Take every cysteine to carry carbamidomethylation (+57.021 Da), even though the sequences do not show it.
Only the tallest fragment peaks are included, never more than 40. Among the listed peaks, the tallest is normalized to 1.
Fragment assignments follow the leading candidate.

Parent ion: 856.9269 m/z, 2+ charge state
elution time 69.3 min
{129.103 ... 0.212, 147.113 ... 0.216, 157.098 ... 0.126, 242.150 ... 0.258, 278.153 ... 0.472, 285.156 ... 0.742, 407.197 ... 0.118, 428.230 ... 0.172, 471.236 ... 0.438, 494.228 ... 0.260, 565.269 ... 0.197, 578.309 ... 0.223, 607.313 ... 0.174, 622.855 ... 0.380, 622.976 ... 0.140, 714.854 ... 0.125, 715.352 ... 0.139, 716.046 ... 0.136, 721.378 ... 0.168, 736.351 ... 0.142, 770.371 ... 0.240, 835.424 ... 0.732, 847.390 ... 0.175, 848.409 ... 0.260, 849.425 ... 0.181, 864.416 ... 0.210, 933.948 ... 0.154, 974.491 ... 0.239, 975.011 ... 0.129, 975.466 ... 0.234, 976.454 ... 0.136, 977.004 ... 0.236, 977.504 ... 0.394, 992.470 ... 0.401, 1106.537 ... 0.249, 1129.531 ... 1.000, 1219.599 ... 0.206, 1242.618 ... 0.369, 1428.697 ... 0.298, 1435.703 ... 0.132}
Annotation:
| m/z | ion |
|---|---|
| 147.113 | y1 |
| 278.153 | y2 |
| 407.197 | y3 |
| 494.228 | y4 |
| 607.313 | y5 |
| 736.351 | y6 |
| 864.416 | y7 |
| 992.470 | y8 |
| 1129.531 | y9 |
| 565.269 | y9^2 |
| 1242.618 | y10 |
| 1428.697 | y11 |
| 714.854 | y11^2 |
| 157.098 | b1 |
| 285.156 | b2 |
| 471.236 | b3 |
| 721.378 | b5 |
| 977.504 | b7 |
| 1106.537 | b8 |
| 1435.703 | b11 |
| 847.390 | y7-NH3 |
| 770.371 | y12-NH3^2 |
| 129.103 | a1 |
| 848.409 | parent-NH3^2 |
| 428.230 | internal-QWL |
| 715.352 | y11^2 isotope |
Proposed peptide: [+43.0058]-LQWLHQQELSEMK
Probability: 99%
Modified residues: carbamylation on the N-terminus
Backbone bonds with an ion: 12 of 12
Protein: MYND-type zinc finger-containing chromatin reader ZMYND8 (ZMYND8, Q9ULU4)
Protein positions: 970-982
Species: Homo sapiens
Stretches of unproven order: none

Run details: Taxonomy: Homo sapiens. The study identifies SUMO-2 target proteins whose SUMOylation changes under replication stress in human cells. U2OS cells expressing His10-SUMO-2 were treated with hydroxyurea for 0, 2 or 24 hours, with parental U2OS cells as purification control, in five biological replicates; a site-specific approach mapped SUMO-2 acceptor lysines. Conditions of this sample: strain: U2OS; treatment: hydroxyurea; time: 2 h; extract: His10-SUMO-2 conjugate purification (denaturing). Cleavage enzyme: trypsin. The fragmentation method was HCD.